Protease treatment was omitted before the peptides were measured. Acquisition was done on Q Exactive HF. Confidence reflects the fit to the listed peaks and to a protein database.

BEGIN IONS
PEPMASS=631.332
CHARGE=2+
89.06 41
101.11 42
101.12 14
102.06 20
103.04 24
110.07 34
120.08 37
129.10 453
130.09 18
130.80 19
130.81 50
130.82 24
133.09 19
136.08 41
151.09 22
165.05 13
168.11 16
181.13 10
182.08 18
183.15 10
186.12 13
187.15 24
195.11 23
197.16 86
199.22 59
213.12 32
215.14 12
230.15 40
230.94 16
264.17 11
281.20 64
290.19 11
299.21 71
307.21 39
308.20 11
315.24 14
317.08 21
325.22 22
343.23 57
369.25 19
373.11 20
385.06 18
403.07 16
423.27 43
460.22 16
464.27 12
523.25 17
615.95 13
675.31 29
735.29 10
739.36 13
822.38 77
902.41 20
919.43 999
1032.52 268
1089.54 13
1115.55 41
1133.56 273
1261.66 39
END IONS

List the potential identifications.
#1 KTLPFSRSYY	99%

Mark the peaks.
101.11 a1, 120.08 immonium F, 136.08 immonium Y, 182.08 y1, 187.15 int(TL-CO), 213.12 b2-NH3, 215.14 int(TL), 230.15 b2, 315.24 a3, 325.22 b3-H2O, 343.23 b3, 460.22 y7^2+, 675.31 y5, 822.38 y6, 902.41 y7-NH3, 919.43 y7, 1032.52 y8, 1115.55 y9-H2O, 1133.56 y9, 1261.66 prec

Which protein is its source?
L-selectin (SELL, P14151), residues 78 to 87.

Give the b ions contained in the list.
b2 and b3.

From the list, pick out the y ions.
y1, y5, y6, y7, y8 and y9.

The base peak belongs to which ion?
The peak at m/z 919.43 is y7: the last 7 residues (PFSRSYY), charge 1+.